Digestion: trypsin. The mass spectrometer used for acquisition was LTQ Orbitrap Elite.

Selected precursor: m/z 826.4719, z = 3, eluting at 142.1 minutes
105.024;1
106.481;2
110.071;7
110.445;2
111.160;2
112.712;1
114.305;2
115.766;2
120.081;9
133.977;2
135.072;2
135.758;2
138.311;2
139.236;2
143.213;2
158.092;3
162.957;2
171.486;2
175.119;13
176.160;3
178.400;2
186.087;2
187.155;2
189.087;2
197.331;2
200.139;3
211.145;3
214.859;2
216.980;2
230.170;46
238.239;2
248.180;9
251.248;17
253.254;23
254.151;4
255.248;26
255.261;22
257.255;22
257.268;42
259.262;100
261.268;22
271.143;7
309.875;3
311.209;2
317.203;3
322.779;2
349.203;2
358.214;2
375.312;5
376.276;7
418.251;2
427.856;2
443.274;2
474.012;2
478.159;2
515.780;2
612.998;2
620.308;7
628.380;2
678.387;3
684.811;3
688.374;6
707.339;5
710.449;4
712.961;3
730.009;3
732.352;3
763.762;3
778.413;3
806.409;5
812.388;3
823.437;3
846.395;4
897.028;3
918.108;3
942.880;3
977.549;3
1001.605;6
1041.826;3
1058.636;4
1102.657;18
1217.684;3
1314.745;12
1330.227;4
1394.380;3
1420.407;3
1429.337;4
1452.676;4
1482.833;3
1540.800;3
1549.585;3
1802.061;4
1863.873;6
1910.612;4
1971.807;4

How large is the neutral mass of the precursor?
M = (m/z − 1.00728) × 3 = 2476.394 Da.

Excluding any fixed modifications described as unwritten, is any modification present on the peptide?
Yes, report a TMT 6/10/11-plex tag on the N-terminus and a TMT 6/10/11-plex tag on K7.

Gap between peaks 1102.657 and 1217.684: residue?
A difference of 115.027 is observed; it matches aspartate (D), residue mass 115.027.

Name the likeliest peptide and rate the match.
(+229.16)-STSDSVK(+229.16)PDTPLLFSGLVR, 0.99

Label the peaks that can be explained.
120.08 [imm(F)]; 158.09 [y1-NH3]; 175.12 [y1]; 230.17 [whole tag]; 317.20 [b1]; 418.25 [b2]; 620.31 [b4]; 678.39 [y6]; 688.37 [b9^2]; 707.34 [b5]; 778.41 [b11-H2O^2]; 806.41 [b6]; 1001.61 [y9]; 1102.66 [y10]; 1217.68 [y11]; 1314.75 [y12]

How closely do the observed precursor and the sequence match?
theoretical_mz=826.4720; error=-0.2 ppm.

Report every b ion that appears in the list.
b1, b2, b4, b5, b6 and b9.